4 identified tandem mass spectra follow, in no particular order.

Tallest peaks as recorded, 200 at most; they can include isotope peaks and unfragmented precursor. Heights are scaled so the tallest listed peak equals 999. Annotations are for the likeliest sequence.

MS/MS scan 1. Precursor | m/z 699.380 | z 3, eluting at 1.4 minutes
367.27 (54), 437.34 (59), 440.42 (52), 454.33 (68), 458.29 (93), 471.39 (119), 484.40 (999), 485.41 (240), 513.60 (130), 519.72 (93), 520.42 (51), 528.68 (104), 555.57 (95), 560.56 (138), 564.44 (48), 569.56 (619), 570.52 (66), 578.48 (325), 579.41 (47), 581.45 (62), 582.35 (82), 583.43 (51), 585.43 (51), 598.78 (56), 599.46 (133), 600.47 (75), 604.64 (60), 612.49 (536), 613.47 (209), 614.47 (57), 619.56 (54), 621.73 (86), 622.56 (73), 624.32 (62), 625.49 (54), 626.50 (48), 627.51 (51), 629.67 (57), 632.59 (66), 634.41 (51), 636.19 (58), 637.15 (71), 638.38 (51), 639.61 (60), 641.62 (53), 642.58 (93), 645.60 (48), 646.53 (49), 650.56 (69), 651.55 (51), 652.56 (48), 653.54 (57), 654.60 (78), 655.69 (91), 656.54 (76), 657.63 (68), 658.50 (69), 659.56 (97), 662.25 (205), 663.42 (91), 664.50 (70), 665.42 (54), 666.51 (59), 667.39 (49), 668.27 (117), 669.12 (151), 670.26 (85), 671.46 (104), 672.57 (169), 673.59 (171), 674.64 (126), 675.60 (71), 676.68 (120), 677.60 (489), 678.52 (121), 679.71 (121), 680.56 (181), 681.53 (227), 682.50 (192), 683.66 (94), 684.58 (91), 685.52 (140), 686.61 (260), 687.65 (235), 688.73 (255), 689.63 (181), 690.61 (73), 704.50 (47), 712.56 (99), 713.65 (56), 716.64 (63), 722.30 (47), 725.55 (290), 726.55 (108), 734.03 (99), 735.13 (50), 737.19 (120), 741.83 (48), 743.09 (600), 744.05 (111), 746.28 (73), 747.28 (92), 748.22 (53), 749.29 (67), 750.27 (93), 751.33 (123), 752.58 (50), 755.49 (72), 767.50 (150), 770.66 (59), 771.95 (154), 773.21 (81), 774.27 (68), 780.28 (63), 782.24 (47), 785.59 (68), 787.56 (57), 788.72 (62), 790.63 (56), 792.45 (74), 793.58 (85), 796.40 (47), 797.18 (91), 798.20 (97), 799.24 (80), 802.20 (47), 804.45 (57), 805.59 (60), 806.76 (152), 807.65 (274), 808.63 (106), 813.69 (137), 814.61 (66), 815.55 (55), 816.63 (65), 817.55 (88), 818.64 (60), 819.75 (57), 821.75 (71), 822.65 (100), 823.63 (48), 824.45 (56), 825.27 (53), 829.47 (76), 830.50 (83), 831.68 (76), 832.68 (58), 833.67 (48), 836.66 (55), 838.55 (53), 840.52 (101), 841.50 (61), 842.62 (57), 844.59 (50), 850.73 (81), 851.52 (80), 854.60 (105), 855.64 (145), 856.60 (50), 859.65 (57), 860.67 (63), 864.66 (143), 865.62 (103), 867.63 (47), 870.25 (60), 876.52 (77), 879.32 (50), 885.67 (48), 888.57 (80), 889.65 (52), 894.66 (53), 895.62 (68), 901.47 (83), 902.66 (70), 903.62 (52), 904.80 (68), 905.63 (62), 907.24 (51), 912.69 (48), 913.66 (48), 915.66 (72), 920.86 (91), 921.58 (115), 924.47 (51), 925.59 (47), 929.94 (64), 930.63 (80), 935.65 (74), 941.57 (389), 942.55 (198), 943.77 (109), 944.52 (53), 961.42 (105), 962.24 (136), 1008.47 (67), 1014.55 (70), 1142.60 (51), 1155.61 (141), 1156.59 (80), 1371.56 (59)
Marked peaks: y4 484.40; y5 +Q 612.49; y6 +L 725.55; y7 +E 854.60; y8 +S 941.57; y15++ 813.69; y17++ +TI 920.86; b6 599.46; b7 +L 712.56; b8 +Q 840.52; b11 +DTV 1155.61; b11++ 578.48; b13++ +SE 686.61; b14++ +L 743.09; b16++ +QP 855.64; b6-NH3 582.35; b11-H2O++ 569.56; b13-H2O++ 677.60; b4 or y8++ 471.39; y4 iso1 485.41; y5 iso1 613.47; b7 iso1 713.65; y6 iso1 726.55; b8 iso1 841.50; y8 iso1 942.55; b11 iso1 1156.59
Matches:
1. QQTIGALQDTVSELQPVLR (0.99)
PTMs: none
Formula: C90H154N26O31
Calculated mass: 2095.1273 Da

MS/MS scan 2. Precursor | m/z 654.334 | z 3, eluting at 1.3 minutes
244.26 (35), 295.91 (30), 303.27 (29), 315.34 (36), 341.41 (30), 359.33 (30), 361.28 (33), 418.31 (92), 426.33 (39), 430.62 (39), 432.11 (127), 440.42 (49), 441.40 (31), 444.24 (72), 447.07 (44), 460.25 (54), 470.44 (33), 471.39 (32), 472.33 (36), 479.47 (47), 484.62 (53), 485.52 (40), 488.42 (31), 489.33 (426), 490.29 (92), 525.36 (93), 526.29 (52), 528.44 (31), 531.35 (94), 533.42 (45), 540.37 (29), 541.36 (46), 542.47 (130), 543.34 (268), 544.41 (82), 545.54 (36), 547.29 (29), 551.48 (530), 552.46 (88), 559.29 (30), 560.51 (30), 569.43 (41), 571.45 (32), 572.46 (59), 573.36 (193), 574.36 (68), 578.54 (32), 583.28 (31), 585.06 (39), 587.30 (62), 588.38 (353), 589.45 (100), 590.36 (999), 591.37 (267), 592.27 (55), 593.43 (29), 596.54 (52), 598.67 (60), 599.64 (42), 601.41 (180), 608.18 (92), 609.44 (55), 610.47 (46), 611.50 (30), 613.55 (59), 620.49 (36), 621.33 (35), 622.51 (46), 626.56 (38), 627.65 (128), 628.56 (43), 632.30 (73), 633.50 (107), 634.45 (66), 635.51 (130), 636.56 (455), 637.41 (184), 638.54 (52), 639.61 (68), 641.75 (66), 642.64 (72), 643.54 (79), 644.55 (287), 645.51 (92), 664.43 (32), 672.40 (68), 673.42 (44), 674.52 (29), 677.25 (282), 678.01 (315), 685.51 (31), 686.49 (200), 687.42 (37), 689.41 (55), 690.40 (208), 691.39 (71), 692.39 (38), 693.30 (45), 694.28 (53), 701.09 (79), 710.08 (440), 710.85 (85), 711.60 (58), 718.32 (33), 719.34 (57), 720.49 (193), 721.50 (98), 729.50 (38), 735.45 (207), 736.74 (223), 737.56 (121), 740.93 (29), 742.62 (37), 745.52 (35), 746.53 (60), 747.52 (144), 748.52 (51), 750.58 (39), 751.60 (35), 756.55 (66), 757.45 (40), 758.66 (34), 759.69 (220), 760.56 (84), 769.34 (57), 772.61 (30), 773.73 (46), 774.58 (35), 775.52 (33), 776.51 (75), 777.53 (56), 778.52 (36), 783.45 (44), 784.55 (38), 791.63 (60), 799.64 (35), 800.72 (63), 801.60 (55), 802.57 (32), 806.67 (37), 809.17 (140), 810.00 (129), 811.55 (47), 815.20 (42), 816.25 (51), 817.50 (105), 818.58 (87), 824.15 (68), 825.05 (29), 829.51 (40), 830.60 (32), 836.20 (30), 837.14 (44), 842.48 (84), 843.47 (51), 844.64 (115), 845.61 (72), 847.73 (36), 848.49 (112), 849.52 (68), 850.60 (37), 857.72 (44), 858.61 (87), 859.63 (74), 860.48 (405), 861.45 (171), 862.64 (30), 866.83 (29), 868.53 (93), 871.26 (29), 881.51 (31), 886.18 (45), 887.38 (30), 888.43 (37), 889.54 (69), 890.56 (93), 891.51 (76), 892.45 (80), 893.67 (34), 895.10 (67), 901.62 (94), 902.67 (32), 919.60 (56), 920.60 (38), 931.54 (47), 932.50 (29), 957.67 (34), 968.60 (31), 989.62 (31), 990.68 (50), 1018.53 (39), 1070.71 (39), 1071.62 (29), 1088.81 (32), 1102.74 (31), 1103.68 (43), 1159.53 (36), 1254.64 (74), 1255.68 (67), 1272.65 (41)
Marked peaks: y2 +QR 303.27; y4 +GE 489.33; y5 +T 590.36; y6 +V 689.41; y7 +S 776.51; y10++ +PLD 551.48; y11++ +L 608.18; y12++ +G 636.56; y13++ +F 710.08; y14++ +V 759.69; b3 +ATA 244.26; b5 +AE 444.24; b6 +V 543.34; b7 +F 690.40; b8 +G 747.52; b9 +L 860.48; b11 +PL 1070.71; b14++ +DSV 686.49; y5-NH3 573.36; y10-H2O++ 542.47; b6-H2O 525.36; b9-H2O 842.48; y4 iso1 490.29; b6 iso1 544.41; y5-NH3 iso1 574.36; y5 iso1 591.37; b7 iso1 691.39; b8 iso1 748.52; b9-H2O iso1 843.47; b9 iso1 861.45; b11 iso1 1071.62
Matches:
1. ATAAEVFGLPLDSVTGEQR (0.99)
PTMs: none
Formula: C85H137N23O30
Calculated mass: 1959.9902 Da

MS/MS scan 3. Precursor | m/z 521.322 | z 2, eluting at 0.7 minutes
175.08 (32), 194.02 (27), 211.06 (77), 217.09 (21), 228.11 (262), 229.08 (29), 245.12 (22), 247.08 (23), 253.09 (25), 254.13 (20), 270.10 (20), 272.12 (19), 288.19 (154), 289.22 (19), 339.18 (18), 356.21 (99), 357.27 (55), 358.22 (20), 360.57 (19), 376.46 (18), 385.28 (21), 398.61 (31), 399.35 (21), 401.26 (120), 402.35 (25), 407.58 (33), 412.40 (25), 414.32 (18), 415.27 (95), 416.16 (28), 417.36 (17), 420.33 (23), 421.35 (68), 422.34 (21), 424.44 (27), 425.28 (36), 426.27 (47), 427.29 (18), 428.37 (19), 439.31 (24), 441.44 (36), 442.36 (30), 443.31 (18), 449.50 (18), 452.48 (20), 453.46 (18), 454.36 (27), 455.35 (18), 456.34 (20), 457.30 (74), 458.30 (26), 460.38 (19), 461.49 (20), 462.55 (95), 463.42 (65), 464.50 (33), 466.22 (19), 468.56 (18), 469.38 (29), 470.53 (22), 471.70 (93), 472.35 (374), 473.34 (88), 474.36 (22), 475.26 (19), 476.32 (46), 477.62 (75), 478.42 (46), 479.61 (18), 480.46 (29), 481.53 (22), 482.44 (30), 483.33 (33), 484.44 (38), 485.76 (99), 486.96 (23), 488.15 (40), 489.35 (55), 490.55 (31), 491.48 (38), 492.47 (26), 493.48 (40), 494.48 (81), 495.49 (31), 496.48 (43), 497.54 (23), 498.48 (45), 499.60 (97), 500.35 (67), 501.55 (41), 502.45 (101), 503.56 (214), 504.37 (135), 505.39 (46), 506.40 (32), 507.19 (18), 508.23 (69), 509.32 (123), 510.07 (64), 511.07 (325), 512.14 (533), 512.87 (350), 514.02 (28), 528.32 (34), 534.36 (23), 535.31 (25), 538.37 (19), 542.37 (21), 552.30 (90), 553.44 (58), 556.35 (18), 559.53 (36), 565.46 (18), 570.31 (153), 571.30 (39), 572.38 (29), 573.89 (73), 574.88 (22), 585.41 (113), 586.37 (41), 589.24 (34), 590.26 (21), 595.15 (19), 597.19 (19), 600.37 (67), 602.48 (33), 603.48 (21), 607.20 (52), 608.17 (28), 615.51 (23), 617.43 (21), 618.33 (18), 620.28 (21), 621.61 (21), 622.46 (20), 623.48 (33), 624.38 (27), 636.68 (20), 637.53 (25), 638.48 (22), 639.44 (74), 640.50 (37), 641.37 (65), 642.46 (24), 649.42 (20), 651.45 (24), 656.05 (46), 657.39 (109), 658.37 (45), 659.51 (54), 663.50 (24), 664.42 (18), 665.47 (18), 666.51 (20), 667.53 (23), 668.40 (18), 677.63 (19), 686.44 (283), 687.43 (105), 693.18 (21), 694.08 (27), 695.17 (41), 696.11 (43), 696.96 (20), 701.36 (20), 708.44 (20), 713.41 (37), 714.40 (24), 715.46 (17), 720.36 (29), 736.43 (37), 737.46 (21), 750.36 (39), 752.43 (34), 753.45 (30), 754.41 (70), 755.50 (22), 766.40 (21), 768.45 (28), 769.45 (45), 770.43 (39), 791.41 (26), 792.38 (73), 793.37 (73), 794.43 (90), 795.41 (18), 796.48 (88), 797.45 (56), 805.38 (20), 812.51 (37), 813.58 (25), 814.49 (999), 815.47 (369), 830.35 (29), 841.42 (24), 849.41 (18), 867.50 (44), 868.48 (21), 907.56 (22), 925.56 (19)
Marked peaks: y1 +R 175.08; y2 +I 288.19; y3 +I 401.26; y4 +A 472.35; y5 +I 585.41; y6 +T 686.44; y7 +Q 814.49; y8++ +Q 471.70; b2 +VQ 228.11; b3 +Q 356.21; b4 +T 457.30; b5 +I 570.31; b6 +A 641.37; b7 +I 754.41; b8 +I 867.50; y7-H2O 796.48; b2-NH3 211.06; b5-H2O 552.30; b7-H2O 736.43; p-H2O++ 512.14; y3 iso1 402.35; b4 iso1 458.30; y4 iso1 473.34; b5 iso1 571.30; y5 iso1 586.37; b6 iso1 642.46; y6 iso1 687.43; b7 iso1 755.50; y7 iso1 815.47; b8 iso1 868.48
Matches:
1. VQQTIAIIR (0.99)
PTMs: none
Formula: C46H84N14O13
Calculated mass: 1040.6342 Da

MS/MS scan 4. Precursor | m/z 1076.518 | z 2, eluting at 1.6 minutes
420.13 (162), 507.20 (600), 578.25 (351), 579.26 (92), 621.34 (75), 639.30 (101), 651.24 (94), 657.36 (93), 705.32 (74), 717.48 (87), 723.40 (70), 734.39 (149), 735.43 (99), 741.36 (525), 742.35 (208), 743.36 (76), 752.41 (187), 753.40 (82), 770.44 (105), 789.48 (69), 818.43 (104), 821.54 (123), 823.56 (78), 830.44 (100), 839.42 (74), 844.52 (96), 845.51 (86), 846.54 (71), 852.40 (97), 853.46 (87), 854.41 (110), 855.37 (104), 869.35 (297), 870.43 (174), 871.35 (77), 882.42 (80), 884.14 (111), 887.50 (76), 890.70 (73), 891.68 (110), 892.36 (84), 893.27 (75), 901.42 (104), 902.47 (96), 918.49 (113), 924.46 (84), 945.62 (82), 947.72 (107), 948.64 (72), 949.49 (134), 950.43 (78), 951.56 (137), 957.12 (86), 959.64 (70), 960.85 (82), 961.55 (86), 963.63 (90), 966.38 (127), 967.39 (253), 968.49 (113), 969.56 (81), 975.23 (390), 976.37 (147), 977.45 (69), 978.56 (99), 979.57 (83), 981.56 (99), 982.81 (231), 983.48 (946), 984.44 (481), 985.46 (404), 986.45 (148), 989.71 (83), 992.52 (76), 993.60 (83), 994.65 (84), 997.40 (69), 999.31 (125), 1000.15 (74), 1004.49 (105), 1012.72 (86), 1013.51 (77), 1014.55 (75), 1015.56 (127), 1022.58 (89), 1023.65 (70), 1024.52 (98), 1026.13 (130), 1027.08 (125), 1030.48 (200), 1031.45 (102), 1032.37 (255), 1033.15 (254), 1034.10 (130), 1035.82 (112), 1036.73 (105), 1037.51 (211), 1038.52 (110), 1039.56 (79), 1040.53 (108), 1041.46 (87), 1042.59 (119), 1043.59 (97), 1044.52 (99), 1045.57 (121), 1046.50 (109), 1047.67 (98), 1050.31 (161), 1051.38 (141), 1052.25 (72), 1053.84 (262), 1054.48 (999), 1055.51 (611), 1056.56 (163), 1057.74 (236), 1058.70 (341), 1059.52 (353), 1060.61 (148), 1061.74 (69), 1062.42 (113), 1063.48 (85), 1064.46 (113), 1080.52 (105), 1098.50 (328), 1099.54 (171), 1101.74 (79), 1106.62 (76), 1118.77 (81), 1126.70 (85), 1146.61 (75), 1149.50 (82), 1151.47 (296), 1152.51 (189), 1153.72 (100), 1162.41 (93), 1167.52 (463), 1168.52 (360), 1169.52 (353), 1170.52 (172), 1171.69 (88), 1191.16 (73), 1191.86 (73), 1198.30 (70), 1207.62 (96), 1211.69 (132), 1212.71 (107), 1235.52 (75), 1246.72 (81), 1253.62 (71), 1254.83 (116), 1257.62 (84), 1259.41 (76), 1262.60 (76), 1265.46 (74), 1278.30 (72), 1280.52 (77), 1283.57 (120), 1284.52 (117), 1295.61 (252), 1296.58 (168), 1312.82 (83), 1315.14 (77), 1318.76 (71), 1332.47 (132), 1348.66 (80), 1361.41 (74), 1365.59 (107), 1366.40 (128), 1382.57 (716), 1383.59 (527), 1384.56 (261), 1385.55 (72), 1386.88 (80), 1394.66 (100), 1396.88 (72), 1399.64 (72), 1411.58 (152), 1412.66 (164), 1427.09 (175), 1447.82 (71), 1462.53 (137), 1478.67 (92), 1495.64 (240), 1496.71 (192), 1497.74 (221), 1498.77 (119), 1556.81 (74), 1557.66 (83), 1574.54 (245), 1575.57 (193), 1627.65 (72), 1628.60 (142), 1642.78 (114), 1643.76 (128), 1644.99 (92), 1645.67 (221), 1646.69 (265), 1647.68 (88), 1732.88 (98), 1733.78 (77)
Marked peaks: y3 +C(cam)LK 420.13; y4 +S 507.20; y5 +A 578.25; y6 +Y 741.36; y7 +Q 869.35; y8 +N 983.48; y9 +A 1054.48; y10 +L 1167.52; y11 +Q 1295.61; y12 +S 1382.57; y13 +L 1495.64; y14 +F 1642.78; y18++ 1026.13; b6 657.36; b7 +L 770.44; b10 +SQL 1098.50; b12 +AN 1283.57; b13 +Q 1411.58; b15 +YA 1645.67; y6-H2O 723.40; y8-NH3 966.38; y10-H2O 1149.50; y12-NH3 1365.59; y13-NH3 1478.67; b7-H2O 752.41; b8-H2O 839.42; b9-H2O 967.39; b10-H2O 1080.52; b13-NH3 1394.66; b14-H2O 1556.81; b14-NH3 1557.66; b15-H2O 1627.65; b6-H2O or y11-H2O++ 639.30; y5 iso1 579.26; b7-H2O iso1 753.40; y7 iso1 870.43; b9-H2O iso1 968.49; y8 iso1 984.44; y9 iso1 1055.51; b10 iso1 1099.54; y10 iso1 1168.52; b12 iso1 1284.52; y11 iso1 1296.58; y12 iso1 1383.59; b13 iso1 1412.66; y13 iso1 1496.71; y14 iso1 1643.76; b15 iso1 1646.69
Matches:
1. TSYSAFLSQLANQYASC(cam)LK (0.99)
PTMs: carbamidomethylation on C17
Formula: C95H146N24O31S
Calculated mass: 2151.0307 Da

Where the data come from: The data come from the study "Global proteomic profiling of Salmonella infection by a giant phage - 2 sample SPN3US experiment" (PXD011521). Digestion enzyme: trypsin. Source instrument: LTQ Orbitrap Velos. Expect fragment mass errors of up to 0.5 m/z.